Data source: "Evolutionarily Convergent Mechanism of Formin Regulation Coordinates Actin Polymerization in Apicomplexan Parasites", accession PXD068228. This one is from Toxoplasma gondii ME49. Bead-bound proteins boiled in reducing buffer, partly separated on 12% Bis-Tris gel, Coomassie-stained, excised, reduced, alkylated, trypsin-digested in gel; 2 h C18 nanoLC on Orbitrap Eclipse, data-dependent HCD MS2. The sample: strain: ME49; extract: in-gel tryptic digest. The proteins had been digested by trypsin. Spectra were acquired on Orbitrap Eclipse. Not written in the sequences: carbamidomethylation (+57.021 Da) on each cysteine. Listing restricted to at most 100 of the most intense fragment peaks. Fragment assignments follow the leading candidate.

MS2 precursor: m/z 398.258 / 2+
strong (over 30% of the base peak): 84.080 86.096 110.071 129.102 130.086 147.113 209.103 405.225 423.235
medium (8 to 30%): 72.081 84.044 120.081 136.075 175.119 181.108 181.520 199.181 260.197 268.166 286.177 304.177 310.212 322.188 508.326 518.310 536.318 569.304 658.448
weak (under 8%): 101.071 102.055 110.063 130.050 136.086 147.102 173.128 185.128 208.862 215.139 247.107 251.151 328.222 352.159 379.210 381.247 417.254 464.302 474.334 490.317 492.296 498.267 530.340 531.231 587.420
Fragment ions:
84.080	immonium K-17
86.096	immonium L/I
110.071	immonium H
129.102	y1-18
130.086	y1-17
147.113	y1
181.108	a2
185.128	internal AL
209.103	b2
215.139	internal LT
260.197	y2
268.166	internal ALT-18
286.177	internal ALT
304.177	b3-18
310.212	internal LTL-18
322.188	b3
328.222	internal LTL
405.225	b4-18
423.235	b4
474.334	y4
508.326	a5
518.310	b5-18
536.318	b5
658.448	y6
Interpretation: HALTLLK
Chance of being right: 0.99
Lower-ranked matches: none
Mods: none; Elemental formula: C37H66N10O9; Share of listed intensity explained: 77%; Backbone bonds with an ion: 6 of 6; Taxon: Toxoplasma gondii; Stretches of unproven order: none